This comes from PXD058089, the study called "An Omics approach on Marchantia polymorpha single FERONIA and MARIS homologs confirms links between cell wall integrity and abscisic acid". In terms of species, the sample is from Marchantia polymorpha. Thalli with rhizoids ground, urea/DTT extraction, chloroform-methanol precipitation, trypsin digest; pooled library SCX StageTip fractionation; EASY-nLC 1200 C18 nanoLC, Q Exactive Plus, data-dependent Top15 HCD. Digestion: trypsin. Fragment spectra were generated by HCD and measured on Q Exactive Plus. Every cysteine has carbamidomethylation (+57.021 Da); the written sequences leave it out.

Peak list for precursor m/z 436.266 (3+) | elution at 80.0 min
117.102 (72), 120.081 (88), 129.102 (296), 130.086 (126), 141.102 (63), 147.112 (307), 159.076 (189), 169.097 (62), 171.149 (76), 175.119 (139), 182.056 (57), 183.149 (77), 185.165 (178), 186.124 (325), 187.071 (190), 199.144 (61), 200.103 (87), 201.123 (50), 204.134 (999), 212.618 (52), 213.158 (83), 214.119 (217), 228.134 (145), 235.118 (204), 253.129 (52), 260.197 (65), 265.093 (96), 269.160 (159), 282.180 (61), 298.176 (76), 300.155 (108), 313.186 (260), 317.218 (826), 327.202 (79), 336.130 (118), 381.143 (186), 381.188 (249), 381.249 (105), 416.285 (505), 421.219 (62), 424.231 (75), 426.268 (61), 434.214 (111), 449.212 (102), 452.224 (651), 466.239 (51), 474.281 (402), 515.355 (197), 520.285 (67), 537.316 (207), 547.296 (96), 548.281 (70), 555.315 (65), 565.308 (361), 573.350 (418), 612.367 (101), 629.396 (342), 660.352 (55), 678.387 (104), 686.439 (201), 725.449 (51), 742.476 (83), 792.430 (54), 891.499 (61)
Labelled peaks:
147.11 → y1
204.13 → y2
317.22 → y3
416.29 → y4
515.36 → y5
629.40 → y6
742.48 → y7
253.13 → b2
381.19 → b3
452.22 → b4
565.31 → b5
678.39 → b6
792.43 → b7
891.50 → b8
129.10 → y1-H2O
130.09 → y1-NH3
186.12 → y2-H2O
612.37 → y6-NH3
725.45 → y7-NH3
235.12 → b2-H2O
434.21 → b4-H2O
547.30 → b5-H2O
548.28 → b5-NH3
424.23 → a4
537.32 → a5
171.15 → int(VV-CO)
185.17 → int(VI-CO)
199.14 → int(VV)
200.10 → int(QA)
213.16 → int(VI)
214.12 → int(NV)
228.13 → int(LN)
313.19 → int(QAL)
327.20 → int(LNV)
426.27 → int(QALL)
466.24 → int(H(ox)QAL)
Possible sequences:
  VH(ox)QALLNVVIGK (fair, 75%)
Observed mass: 1305.776 Da